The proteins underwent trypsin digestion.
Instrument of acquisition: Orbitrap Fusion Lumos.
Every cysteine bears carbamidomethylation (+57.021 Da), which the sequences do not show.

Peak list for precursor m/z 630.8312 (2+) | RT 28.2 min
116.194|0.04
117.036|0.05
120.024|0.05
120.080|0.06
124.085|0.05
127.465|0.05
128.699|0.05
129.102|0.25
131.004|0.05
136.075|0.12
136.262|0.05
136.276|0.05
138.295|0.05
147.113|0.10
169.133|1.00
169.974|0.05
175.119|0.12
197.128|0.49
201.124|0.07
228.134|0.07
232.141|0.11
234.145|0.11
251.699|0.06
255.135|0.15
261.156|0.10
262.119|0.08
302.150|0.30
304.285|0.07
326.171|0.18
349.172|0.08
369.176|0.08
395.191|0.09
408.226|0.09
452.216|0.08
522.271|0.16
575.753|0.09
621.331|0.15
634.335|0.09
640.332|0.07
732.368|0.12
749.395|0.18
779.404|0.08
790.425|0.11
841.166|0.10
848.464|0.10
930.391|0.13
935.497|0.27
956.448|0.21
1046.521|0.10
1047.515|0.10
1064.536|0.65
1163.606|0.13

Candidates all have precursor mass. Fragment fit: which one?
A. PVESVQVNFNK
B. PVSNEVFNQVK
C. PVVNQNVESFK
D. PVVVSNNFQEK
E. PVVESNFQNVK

Final answer: A, PVESVQVNFNK. Matched b and y ions stand at 13 for A, 4 for B, 4 for C, 4 for D and 5 for E.

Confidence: secure
Peak identities:
F immonium: 120.080
y1-H2O: 129.102
y1: 147.113
a2: 169.133
b2: 197.128
VQ internal: 228.134
y2: 261.156
NF internal: 262.119
b3: 326.171
b4-H2O: 395.191
y3: 408.226
y4: 522.271
y5: 621.331
b6: 640.332
y6-NH3: 732.368
y6: 749.395
y7: 848.464
y8: 935.497
y9-H2O: 1046.521
y9-NH3: 1047.515
y9: 1064.536
y10: 1163.606